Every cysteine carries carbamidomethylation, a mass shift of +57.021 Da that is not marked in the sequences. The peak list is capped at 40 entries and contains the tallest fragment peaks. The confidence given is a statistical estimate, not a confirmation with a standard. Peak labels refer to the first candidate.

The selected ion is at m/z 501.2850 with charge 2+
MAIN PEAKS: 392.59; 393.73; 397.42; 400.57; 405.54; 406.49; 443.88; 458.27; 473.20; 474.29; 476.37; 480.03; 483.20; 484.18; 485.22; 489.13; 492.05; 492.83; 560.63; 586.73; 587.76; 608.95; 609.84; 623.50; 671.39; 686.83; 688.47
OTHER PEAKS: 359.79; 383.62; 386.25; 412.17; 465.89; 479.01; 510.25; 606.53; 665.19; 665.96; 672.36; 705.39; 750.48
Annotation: prec-H2O 2+ 492.05 | y4 474.29 | y6 688.47 | b5-H2O 510.25
Assignment: EAITLNVNK (98%)
Theoretical neutral mass: 1000.5553 Da; Bond coverage: 2 of 8; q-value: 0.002; Protein match: Stress-response A/B barrel domain-containing protein (KP509_17G078000, A0A8T2SXL4); Neutral mass: 1000.555 Da; Order not shown by the fragments: E1-I3, T4-L5, N6-K9

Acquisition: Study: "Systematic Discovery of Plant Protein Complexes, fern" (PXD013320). The sample is from Ceratopteris richardii. Conditions of this sample: run type: fraction series; material: frond extract; extract: native extract, size exclusion chromatography. The proteins underwent trypsin digestion. The measurements were made on Orbitrap Fusion. Fragment tolerance: 0.5 m/z.